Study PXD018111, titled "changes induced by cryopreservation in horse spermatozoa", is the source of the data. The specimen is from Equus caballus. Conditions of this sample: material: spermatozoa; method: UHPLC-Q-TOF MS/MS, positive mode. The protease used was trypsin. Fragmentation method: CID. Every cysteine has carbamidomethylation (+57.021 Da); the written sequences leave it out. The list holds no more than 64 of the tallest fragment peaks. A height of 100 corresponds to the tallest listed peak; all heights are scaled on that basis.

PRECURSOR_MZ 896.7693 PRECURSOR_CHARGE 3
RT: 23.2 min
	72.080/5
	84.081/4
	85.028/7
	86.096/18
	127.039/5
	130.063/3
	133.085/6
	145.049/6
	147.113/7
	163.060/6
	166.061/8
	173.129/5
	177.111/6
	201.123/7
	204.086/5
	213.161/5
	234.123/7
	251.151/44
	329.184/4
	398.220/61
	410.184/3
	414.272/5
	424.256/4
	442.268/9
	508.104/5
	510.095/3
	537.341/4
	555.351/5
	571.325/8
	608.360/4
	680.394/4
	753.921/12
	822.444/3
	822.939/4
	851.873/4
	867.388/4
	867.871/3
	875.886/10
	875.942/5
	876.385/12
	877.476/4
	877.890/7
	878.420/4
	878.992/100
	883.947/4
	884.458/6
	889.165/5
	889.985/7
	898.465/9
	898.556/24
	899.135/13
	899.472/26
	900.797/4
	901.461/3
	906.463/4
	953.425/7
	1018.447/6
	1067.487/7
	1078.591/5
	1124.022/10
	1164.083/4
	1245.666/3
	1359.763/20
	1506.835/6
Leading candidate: TVAGIIVEPIQSEGGDNHATDDFFR [low, 60%] / anything else [low, 40%]
Peak identities:
72.080: imm(V)
86.096: imm(L/I)
173.129: a2
201.123: b2
329.184: b4
414.272: a5
424.256: b5-H2O
442.268: b5
537.341: b6-H2O
555.351: b6
953.425: y17^2
1067.487: y19^2
1124.022: y20^2